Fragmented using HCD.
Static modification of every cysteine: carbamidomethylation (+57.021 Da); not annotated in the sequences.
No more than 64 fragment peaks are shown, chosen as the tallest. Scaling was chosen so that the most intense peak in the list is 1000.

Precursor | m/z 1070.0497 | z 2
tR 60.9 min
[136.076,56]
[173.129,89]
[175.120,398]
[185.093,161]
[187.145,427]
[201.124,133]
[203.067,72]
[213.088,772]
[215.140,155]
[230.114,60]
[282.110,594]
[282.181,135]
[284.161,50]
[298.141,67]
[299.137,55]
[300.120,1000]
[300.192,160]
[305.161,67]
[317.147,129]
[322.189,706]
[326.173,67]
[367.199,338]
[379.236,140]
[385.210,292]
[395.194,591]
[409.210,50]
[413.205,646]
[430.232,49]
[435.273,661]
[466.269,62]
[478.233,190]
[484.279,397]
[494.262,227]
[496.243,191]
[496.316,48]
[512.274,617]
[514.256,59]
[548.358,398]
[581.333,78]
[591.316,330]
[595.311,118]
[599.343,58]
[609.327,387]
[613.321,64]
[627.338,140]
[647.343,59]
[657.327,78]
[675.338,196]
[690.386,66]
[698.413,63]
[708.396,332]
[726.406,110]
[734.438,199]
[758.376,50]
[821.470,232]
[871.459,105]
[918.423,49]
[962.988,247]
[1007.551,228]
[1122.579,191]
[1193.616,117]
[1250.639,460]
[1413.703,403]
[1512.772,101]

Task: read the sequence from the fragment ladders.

Since the precursor at m/z 1070.0497 has charge 2+, its neutral mass is 2138.085 Da.

y ladder, read from the C-terminal end, beginning with water plus a proton (19.018):
y1 175.120: +156.102 = R
y2 322.189: +147.069 = F
y3 435.273: +113.084 = L/I
y4 548.358: +113.085 = L/I
y5 734.438: +186.080 = W
y6 821.470: +87.032 = S
y7 1007.551: +186.081 = W
y8 1122.579: +115.028 = D
y9 1193.616: +71.037 = A
y10 1250.639: +57.023 = G
y11 1413.703: +163.064 = Y
y12 1512.772: +99.069 = V
Going from the last y ion to the whole peptide (MH+): 626.32 = an open gap

b ladder, read from the N-terminal end, beginning with a proton (1.007):
b2 215.140: +214.133 = a mass that would fit L/I + T
b? 514.256: +299.116 = an open gap
b? 627.338: +113.082 = L/I
b? 726.406: +99.068 = V

Reading, N- to C-terminus: <gap 214.133><gap 299.116>LVYGADWSWLLFR (unresolved stretches are given as masses). Any L could be I.

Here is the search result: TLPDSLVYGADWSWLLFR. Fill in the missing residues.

Gap 214.133 -> TL (214.132)
Gap 299.116 -> PDS (299.112)
Total: 2138.084 Da calculated, 2138.085 Da from the precursor.

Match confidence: high, 99%
Peak assignments: y1 at 175.120, y2 at 322.189, y3 at 435.273, y4 at 548.358, y5 at 734.438, y6 at 821.470, y7 at 1007.551, y8 at 1122.579, y9 at 1193.616, y10 at 1250.639, y11 at 1413.703, y12 at 1512.772, y16(2+) at 962.988, b2 at 215.140, b5 at 514.256, b6 at 627.338, b7 at 726.406, y2-NH3 at 305.161, b4-H2O at 409.210, b5-H2O at 496.243, b6-H2O at 609.327, b7-H2O at 708.396, b8-H2O at 871.459, a2 at 187.145, a6 at 599.343, a7 at 698.413, int SL-CO at 173.129, int PD-CO at 185.093, int SL at 201.124, int DS at 203.067, int PD at 213.088, int PDS-H2O at 282.110, int SLV-H2O at 282.181, int PDS at 300.120, int SLV at 300.192, int LPD at 326.173, int LPDS at 413.205, int PDSLV at 512.274, int PDSLVY at 675.338, imm Y at 136.076